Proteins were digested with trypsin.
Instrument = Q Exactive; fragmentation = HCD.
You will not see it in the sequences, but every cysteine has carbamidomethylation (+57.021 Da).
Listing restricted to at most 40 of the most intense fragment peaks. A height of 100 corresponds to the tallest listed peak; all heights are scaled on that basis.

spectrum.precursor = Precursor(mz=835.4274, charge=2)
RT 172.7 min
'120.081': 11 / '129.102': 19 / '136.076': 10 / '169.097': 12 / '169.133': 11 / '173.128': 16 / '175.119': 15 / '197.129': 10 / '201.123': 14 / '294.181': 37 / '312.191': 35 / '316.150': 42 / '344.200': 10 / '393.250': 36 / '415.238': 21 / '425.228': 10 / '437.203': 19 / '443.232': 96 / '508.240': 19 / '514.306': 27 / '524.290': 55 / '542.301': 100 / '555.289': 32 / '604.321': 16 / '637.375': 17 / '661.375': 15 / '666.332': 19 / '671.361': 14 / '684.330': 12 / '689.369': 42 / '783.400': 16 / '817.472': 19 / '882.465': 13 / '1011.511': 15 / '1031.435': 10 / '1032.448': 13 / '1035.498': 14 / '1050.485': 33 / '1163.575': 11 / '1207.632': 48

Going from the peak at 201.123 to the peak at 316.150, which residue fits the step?
The residue matching the gap of 115.027 is aspartate (D), residue mass 115.027.

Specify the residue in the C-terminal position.
Arginine (R)

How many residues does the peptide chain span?
It contains 15 residues.

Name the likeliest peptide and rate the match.
SLDFPVEVVEPGPER - 99%

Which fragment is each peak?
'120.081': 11 [immonium F] / '129.102': 19 [n/a] / '136.076': 10 [n/a] / '169.097': 12 [n/a] / '169.133': 11 [n/a] / '173.128': 16 [a2] / '175.119': 15 [y1] / '197.129': 10 [n/a] / '201.123': 14 [b2] / '294.181': 37 [n/a] / '312.191': 35 [n/a] / '316.150': 42 [b3] / '344.200': 10 [int FPV] / '393.250': 36 [n/a] / '415.238': 21 [n/a] / '425.228': 10 [n/a] / '437.203': 19 [n/a] / '443.232': 96 [n/a] / '508.240': 19 [n/a] / '514.306': 27 [n/a] / '524.290': 55 [n/a] / '542.301': 100 [n/a] / '555.289': 32 [y5] / '604.321': 16 [y11(2+)] / '637.375': 17 [n/a] / '661.375': 15 [n/a] / '666.332': 19 [n/a] / '671.361': 14 [n/a] / '684.330': 12 [y6] / '689.369': 42 [n/a] / '783.400': 16 [y7] / '817.472': 19 [n/a] / '882.465': 13 [y8] / '1011.511': 15 [y9] / '1031.435': 10 [n/a] / '1032.448': 13 [n/a] / '1035.498': 14 [n/a] / '1050.485': 33 [n/a] / '1163.575': 11 [n/a] / '1207.632': 48 [y11]

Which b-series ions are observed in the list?
b2 and b3.

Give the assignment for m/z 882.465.
It is y8 at m/z 882.465: the last 8 residues (VVEPGPER), charge 1+.

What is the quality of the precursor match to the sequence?
Calculated m/z 835.4252 implies an error of +2.6 ppm.